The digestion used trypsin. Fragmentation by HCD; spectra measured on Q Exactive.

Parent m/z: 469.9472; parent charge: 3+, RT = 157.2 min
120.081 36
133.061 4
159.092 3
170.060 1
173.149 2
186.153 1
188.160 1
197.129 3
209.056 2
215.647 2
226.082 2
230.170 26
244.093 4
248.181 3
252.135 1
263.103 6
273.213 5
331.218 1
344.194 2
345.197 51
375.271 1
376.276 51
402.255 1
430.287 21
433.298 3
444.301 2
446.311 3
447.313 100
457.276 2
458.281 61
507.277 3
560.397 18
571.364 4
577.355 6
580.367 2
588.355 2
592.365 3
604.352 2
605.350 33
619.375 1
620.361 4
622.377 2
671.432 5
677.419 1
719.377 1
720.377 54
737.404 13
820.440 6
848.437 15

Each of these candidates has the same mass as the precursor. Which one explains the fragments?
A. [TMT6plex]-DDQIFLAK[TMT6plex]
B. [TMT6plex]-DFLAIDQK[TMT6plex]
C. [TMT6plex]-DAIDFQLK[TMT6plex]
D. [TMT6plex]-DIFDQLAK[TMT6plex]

The peptide is [TMT6plex]-DIFDQLAK[TMT6plex] (D).

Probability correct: 0.99
Annotated peaks:
| m/z | ion |
|---|---|
| 120.081 | immonium F |
| 215.647 | y2-NH3 2+ |
| 230.170 | tag ion |
| 244.093 | internal DQ |
| 263.103 | internal FD |
| 345.197 | b1 |
| 376.276 | y1 |
| 430.287 | a2 |
| 447.313 | y2 |
| 458.281 | b2 |
| 560.397 | y3 |
| 577.355 | a3 |
| 605.350 | b3 |
| 671.432 | y4-NH3 |
| 720.377 | b4 |
| 820.440 | a5 |
| 848.437 | b5 |